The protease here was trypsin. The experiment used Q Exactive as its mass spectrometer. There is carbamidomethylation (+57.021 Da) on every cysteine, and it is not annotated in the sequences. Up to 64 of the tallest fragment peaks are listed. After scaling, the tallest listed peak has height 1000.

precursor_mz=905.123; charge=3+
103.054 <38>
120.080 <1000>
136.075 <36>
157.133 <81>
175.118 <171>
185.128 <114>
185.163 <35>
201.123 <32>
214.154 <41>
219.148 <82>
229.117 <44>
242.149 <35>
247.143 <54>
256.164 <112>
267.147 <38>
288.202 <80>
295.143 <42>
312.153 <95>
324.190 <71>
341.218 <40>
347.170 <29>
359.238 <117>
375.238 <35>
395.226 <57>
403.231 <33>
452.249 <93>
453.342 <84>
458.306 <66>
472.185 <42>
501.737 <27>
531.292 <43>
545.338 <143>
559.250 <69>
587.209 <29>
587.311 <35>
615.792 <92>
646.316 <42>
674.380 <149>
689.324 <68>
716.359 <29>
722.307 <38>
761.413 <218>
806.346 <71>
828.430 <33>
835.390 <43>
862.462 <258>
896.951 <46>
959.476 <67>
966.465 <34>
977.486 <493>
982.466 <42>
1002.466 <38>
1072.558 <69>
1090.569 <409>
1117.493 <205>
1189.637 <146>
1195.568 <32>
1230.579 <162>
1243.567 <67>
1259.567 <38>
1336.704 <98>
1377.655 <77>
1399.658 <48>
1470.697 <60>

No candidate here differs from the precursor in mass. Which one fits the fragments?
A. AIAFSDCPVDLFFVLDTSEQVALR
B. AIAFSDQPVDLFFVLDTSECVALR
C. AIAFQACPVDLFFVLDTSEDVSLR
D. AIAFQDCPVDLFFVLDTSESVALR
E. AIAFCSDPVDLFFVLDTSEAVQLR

AIAFQDCPVDLFFVLDTSESVALR (D).

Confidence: 99%
Fragment assignments:
y1	175.118
y2	288.202
y3	359.238
y4	458.306
y5	545.338
y6	674.380
y7	761.413
y8	862.462
y9	977.486
y10	1090.569
y11	1189.637
y12	1336.704
b2	185.128
b3	256.164
b4	403.231
b5	531.292
b6	646.316
b7	806.346
b9	1002.466
b10	1117.493
b11	1230.579
b12	1377.655
y9-H2O	959.476
y10-H2O	1072.558
a2	157.133
a4	375.238
internal-DL-CO	201.123
internal-FV-CO	219.148
internal-DL	229.117
internal-FV	247.143
internal-FF-CO	267.147
internal-FF	295.143
internal-PVD	312.153
internal-AFQ	347.170
internal-DCPV	472.185
imm(F)	120.080